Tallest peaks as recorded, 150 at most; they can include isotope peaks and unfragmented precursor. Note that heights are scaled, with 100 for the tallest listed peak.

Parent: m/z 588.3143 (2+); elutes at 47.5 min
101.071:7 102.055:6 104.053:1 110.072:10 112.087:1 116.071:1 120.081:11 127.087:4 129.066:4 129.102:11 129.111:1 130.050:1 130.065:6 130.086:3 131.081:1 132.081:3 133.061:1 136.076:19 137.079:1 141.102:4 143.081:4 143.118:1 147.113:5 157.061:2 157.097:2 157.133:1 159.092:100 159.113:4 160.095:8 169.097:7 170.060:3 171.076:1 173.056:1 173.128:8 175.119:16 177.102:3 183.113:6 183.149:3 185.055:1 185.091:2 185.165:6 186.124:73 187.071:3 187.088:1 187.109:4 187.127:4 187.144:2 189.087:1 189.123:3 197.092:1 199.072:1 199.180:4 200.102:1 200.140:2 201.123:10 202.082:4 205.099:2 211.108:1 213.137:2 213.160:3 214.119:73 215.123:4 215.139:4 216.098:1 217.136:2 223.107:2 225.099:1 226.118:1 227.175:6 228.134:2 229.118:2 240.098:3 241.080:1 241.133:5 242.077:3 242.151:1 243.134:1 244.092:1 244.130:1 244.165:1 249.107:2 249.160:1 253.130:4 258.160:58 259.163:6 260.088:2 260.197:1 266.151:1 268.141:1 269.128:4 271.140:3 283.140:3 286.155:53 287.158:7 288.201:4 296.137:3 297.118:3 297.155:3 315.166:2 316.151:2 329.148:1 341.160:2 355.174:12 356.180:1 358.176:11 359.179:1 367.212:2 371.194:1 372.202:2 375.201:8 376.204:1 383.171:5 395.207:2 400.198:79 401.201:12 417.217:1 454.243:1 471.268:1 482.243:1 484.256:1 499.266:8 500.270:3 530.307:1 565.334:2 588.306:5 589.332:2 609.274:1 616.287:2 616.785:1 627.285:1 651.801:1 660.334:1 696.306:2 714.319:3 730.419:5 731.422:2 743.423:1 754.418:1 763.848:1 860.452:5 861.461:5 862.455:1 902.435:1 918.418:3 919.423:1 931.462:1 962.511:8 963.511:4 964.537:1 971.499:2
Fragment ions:
101.07 immonium Q
104.05 immonium M
112.09 immonium R-NH3
175.12 y1
186.12 a2
197.09 b2-NH3
214.12 b2
215.12 b2 isotope
297.16 b3-H2O
315.17 b3
400.20 y3-NH3
401.20 y3-NH3 isotope
417.22 y3
530.31 y4
730.42 y6
731.42 y6 isotope
861.46 y7
962.51 y8
963.51 y8 isotope
Candidate sequences:
- NVTMSLIQNR (prob. 95%)
PTMs: none
Precursor error: +1.0 ppm
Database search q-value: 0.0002
Protein: 26S proteasome non-ATPase regulatory subunit 1 (Rpn2, Q9V3P6)
Residues: 182-191
Specificity: one end was not made by the enzyme

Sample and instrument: Source organism: Drosophila melanogaster. For digestion, trypsin was used. Which instrument and fragmentation? Q Exactive and HCD.